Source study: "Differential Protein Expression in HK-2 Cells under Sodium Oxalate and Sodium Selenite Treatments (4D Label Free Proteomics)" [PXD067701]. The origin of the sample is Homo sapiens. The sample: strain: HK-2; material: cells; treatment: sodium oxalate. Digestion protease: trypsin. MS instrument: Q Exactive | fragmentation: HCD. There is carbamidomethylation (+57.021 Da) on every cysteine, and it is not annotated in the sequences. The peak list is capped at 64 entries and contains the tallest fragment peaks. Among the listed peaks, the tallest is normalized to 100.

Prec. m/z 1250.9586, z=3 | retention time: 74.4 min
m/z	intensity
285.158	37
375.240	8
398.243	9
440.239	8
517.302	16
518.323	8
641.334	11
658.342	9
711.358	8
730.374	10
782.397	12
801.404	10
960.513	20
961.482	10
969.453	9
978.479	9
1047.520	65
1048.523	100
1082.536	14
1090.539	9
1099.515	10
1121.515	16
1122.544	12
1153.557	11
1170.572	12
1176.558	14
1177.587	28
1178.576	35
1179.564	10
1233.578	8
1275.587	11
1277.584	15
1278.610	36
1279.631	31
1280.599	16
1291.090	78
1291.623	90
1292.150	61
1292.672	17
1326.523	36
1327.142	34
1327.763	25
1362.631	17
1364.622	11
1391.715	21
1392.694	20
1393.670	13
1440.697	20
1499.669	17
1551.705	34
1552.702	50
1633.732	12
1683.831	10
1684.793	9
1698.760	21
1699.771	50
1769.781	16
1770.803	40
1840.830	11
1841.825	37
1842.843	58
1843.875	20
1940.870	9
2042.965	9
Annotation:
ion	m/z
b3	285.16
b4	398.24
y20²⁺	1121.52
b12-NH3	1153.56
b12	1170.57
y22-H2O²⁺	1233.58
y11	1275.59
y12	1362.63
y13	1499.67
y15	1683.83
Hits:
1. GINLSSGDQNLAPEIGMQEIALHSGEEPHAEEHLK, possible
Neutral mass: 3749.854 Da